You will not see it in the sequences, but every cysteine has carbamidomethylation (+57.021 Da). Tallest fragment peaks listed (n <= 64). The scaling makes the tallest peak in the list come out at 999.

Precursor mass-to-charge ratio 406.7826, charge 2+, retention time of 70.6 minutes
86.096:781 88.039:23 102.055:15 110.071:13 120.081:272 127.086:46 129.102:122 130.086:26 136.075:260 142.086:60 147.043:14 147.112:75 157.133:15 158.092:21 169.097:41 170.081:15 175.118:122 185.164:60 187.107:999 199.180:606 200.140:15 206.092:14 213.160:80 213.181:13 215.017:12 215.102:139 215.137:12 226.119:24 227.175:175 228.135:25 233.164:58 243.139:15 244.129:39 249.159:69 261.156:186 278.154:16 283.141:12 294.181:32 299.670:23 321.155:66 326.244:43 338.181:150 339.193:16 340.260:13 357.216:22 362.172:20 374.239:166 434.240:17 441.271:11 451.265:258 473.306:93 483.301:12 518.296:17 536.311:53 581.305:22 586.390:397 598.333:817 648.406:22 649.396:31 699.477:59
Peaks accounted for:
- 86.096: Imm-L/I
- 199.180: a2
- 586.390: y5
- 261.156: y2
- 227.175: b2
- 374.239: y3
- 129.102: y1-H2O
- 473.306: y4
- 147.112: y1
- 699.477: y6
- 326.244: int(ILV)
- 244.129: y2-NH3
- 130.086: y1-NH3
- 357.216: y3-NH3
- 340.260: b3
Candidates:
* LILVLNK [98%]
Modified residues: none | Elemental formula: C39H73N9O9 | Monoisotopic mass: 811.5531 Da | Precursor error: -3.0 ppm | Explained intensity: 41% | Stretches of unproven order: none

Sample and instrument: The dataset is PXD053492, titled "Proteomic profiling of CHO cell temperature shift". The sample was taken from Cricetulus griseus. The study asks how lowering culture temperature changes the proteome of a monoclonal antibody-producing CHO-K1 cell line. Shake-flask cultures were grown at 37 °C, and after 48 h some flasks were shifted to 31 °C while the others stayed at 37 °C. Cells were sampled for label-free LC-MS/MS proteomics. Recorded for this sample: strain: CHO-K1 (monoclonal antibody producing); material: cells; medium: SFM-II; treatment: temperature shift to 31 °C. Enzyme: trypsin. MS2 spectra: HCD, acquired on Orbitrap Eclipse.